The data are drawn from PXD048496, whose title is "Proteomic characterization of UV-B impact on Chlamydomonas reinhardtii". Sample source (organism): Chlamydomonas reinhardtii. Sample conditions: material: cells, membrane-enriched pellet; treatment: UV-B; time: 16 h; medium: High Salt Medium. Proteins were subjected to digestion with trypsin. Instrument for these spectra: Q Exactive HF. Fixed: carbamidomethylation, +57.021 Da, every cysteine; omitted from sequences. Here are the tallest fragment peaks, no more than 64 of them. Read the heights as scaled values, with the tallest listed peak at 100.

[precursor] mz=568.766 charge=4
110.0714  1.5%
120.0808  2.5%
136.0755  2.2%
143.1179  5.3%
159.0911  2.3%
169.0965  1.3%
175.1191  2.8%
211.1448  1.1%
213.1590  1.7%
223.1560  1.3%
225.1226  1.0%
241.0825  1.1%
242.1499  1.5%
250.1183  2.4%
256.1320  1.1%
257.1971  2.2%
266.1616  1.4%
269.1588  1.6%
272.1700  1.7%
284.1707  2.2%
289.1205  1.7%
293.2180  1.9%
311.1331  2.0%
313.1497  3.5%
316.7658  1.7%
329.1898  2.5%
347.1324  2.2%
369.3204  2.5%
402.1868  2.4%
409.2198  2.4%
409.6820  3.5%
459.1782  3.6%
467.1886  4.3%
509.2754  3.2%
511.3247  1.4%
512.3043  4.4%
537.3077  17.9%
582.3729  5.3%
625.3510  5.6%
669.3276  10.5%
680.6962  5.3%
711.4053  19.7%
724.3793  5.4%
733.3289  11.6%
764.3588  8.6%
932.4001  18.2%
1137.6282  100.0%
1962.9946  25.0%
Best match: DALHPTEFCQNLLEQM(ox)GPR
How sure: 0.90
Mods: oxidation on M16 | Elemental formula: C96H150N28O32S2 | Calculated monoisotopic mass: 2271.0412 Da | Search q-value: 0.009 | Residues the ladder does not order: D1-E7, F8-L13, E14-M16
Interpreted peaks: imm. H 110.0714; imm. F 120.0808; y1 175.1191; y2 272.1700; y3 329.1898; y6-CH4SO 669.3276; y6 733.3289; b7 764.3588